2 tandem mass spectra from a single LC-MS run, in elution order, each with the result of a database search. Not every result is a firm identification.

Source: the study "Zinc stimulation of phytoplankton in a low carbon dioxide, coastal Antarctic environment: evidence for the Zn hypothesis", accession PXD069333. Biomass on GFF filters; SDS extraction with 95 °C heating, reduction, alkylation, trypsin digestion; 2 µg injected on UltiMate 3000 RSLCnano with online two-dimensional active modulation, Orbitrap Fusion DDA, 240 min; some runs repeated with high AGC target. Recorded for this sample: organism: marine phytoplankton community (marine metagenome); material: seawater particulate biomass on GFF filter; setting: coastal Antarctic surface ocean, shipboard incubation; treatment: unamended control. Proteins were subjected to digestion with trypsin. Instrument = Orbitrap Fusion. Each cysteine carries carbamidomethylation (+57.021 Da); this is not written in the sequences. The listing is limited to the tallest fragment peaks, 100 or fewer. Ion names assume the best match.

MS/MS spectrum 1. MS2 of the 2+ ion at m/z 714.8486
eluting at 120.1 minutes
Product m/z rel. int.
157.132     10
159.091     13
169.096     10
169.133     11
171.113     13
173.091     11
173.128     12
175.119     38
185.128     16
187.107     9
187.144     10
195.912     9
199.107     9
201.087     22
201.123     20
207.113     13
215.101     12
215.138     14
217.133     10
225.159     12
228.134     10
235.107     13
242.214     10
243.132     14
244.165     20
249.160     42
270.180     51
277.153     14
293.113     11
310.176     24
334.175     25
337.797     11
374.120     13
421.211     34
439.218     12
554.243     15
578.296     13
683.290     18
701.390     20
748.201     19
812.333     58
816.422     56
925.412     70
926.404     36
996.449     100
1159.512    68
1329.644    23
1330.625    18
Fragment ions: no assignments
Possible identities: no reliable match

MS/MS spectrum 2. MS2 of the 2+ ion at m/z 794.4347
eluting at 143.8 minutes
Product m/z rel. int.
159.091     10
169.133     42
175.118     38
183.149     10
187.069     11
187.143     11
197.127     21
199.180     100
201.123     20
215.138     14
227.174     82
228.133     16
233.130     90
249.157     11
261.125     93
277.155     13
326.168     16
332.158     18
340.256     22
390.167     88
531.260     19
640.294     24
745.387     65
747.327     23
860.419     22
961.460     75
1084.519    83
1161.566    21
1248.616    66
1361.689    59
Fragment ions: no assignments
Possible identities: unknown